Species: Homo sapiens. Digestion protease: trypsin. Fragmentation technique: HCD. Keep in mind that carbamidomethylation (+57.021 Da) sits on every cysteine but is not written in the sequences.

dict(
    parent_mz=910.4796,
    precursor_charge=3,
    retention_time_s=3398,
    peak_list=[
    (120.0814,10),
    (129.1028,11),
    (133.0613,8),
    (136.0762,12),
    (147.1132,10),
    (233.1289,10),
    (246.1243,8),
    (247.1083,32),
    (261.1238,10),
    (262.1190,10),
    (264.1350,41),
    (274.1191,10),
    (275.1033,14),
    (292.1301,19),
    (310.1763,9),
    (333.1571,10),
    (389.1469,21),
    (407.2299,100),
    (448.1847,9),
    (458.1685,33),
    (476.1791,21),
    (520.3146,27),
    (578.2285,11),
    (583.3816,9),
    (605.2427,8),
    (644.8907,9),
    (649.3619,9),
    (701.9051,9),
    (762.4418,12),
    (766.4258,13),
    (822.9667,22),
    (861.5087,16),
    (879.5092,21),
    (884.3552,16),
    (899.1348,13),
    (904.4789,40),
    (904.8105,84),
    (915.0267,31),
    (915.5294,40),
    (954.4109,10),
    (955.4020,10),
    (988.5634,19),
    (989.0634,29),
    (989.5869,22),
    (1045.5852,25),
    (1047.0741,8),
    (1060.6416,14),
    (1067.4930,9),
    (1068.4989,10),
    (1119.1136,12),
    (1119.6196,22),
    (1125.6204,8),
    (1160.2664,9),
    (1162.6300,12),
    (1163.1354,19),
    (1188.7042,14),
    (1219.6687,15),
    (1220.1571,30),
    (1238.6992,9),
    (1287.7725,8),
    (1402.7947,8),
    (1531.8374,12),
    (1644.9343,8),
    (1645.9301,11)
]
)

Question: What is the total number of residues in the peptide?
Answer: Number of residues: 23.

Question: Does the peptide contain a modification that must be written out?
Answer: No reportable modification.

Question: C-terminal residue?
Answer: Lysine, K.

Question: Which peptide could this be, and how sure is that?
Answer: QYNSFNFALLEDVQAKVLEIPYK
Confidence in the match: 99%
Other contenders: none in contention

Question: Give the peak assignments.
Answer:
- 147.1132: y1
- 310.1763: y2
- 407.2299: y3
- 520.3146: y4
- 649.3619: y5
- 762.4418: y6
- 861.5087: y7
- 1060.6416: y9
- 1188.7042: y10
- 1287.7725: y11
- 1402.7947: y12
- 701.9051: y12++
- 1531.8374: y13
- 766.4258: y13++
- 1644.9343: y14
- 822.9667: y14++
- 879.5092: y15++
- 915.0267: y16++
- 988.5634: y17++
- 1045.5852: y18++
- 1119.1136: y19++
- 1162.6300: y20++
- 1219.6687: y21++
- 292.1301: b2
- 129.1028: y1-H2O
- 274.1191: b2-H2O
- 275.1033: b2-NH3
- 389.1469: b3-NH3
- 476.1791: b4-NH3
- 884.3552: b7-NH3
- 954.4109: b8-H2O
- 955.4020: b8-NH3
- 1067.4930: b9-H2O
- 264.1350: a2
- 904.4789: precursor-H2O+++
- 904.8105: precursor-NH3+++
- 233.1289: PY-CO internal
- 261.1238: PY internal
- 262.1190: FN internal
- 333.1571: NFA internal
- 120.0814: Imm-F
- 136.0762: Imm-Y
- 915.5294: y16++ iso1
- 989.0634: y17++ iso1
- 1068.4989: b9-H2O iso1
- 1119.6196: y19++ iso1
- 1163.1354: y20++ iso1
- 1645.9301: y14 iso1

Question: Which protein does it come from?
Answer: Serpin B4 (SERPINB4, P48594), residues 215 to 237.